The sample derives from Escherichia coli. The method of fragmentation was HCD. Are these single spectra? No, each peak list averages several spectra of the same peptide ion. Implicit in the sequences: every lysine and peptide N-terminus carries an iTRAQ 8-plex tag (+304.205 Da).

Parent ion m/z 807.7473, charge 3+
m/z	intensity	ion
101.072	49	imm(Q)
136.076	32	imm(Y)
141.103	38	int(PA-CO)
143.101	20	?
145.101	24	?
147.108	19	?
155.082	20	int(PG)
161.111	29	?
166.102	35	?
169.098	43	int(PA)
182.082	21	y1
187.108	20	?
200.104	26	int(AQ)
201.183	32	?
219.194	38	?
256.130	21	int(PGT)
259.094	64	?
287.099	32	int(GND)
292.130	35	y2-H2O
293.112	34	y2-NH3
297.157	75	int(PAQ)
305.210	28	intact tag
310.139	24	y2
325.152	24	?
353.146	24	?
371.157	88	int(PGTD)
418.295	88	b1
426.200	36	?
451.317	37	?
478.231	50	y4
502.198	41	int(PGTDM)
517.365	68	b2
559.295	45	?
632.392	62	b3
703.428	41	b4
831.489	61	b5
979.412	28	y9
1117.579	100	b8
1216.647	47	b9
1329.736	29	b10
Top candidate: IVDAQGNDVLIPGTDMPAQY - 99%
PTMs: only the fixed ones; Share of listed intensity explained: 73%; Bonds covered: 12 of 19; Protein's organism: Escherichia coli